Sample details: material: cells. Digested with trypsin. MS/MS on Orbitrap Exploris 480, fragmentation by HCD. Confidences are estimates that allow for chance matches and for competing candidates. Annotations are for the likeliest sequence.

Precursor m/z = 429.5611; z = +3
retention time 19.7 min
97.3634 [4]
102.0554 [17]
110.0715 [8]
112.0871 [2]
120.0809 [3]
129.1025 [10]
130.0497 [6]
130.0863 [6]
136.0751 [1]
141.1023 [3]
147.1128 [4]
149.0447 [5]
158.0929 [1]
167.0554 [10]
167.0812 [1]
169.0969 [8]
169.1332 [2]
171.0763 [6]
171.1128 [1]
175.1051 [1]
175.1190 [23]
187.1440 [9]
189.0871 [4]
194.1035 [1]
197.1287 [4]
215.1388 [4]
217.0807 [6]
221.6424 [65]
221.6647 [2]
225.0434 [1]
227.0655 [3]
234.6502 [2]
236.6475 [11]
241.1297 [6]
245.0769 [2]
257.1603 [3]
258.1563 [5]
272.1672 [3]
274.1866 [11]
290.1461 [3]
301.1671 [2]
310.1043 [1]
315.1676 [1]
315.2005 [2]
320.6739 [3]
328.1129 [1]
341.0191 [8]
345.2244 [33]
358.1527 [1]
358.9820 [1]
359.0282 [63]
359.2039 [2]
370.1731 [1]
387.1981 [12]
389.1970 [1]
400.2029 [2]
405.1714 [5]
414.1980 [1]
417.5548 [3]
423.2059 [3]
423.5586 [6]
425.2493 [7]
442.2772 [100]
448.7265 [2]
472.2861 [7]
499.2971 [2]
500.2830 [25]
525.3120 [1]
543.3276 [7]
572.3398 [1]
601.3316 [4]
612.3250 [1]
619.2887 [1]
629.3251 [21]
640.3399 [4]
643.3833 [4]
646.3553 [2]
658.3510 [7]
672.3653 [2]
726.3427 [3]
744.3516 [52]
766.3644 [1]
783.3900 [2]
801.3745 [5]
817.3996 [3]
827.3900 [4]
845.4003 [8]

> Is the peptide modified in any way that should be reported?
No modification to report.

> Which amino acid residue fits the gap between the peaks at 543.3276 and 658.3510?
A gap of 115.0234 fits aspartate (D), residue mass 115.0269.

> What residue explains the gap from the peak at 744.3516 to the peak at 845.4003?
Taking the difference yields 101.0487, in agreement with threonine (T), residue mass 101.0477.

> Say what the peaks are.
175.1190 (y1) | 274.1866 (y2) | 345.2244 (y3) | 442.2772 (y4) | 221.6424 (y4²⁺) | 543.3276 (y5) | 272.1672 (y5²⁺) | 658.3510 (y6) | 258.1563 (b2) | 387.1981 (b3) | 194.1035 (b3²⁺) | 500.2830 (b4) | 629.3251 (b5) | 315.1676 (b5²⁺) | 744.3516 (b6) | 845.4003 (b7) | 423.2059 (b7²⁺) | 158.0929 (y1-NH3) | 257.1603 (y2-NH3) | 425.2493 (y4-NH3) | 525.3120 (y5-H2O) | 640.3399 (y6-H2O) | 320.6739 (y6-H2O²⁺) | 241.1297 (b2-NH3) | 370.1731 (b3-NH3) | 726.3427 (b6-H2O) | 827.3900 (b7-H2O) | 414.1980 (b7-H2O²⁺) | 359.2039 (a3) | 472.2861 (a4) | 601.3316 (a5) | 817.3996 (a7) | 423.5586 (precursor-H2O³⁺) | 141.1023 (internal PA-CO) | 169.0969 (internal PA) | 171.1128 (internal AV) | 189.0871 (internal DT-CO) | 217.0807 (internal DT) | 227.0655 (internal ED-H2O) | 245.0769 (internal ED) | 102.0554 (immonium E) | 112.0871 (immonium R-NH3)

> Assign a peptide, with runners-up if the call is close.
TRELEDTPAVR, probability 99%

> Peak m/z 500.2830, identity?
The peak at m/z 500.2830 comes from b4, that is, the first 4 residues (TREL), charge 1+.

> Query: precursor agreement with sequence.
Referenced to the computed m/z of 429.5615, the error is -0.9 ppm.

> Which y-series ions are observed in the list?
y1, y2, y3, y4, y5 and y6.

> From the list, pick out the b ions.
b2, b3, b4, b5, b6 and b7.